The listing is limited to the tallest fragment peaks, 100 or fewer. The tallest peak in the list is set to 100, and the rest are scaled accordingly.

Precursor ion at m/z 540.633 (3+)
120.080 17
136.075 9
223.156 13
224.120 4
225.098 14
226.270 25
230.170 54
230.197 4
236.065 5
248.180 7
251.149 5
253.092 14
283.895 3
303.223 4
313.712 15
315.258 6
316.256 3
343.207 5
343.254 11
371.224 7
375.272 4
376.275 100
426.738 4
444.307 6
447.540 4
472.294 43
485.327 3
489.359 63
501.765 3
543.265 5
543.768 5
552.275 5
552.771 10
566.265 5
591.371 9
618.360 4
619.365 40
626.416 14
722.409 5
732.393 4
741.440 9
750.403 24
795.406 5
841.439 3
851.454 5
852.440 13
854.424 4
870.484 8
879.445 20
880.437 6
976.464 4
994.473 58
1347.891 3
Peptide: (tmt)-IEFMEDHIK(tmt) - 99%
Mods: a TMT 6/10/11-plex tag on the N-terminus and a TMT 6/10/11-plex tag on K9 | Formula: C68[13C]8H120N14[15N]2O20S | Monoisotopic mass: 1618.8795 Da | Organism: Homo sapiens | Precursor neutral mass: 1618.877 Da | Order not shown by the fragments: none
Identified fragments:
y1	376.275
y2	489.359
y3	626.416
y3^2	313.712
y4	741.440
y4^2	371.224
y5	870.484
b1	343.254
b2	472.294
b3	619.365
b4	750.403
b5	879.445
b6	994.473
b7^2	566.265
y5-H2O^2	426.738
b4-H2O	732.393
b6-H2O	976.464
a1	315.258
a3	591.371
a4	722.409
a5	851.454
int(HI-CO)	223.156
int(DH-CO)	225.098
int(HI)	251.149
int(DH)	253.092
Imm-F	120.080
whole tag	230.170

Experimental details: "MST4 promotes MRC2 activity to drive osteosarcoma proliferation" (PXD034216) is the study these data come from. The biological material was derived from Homo sapiens. Conditions of this sample: strain: SaOS-2; material: osteosarcoma cells; tmt mix: MST4 overexpression and empty vector control, three replicates each. The digest was prepared with trypsin. Note that the data were acquired on Orbitrap Fusion with HCD fragmentation.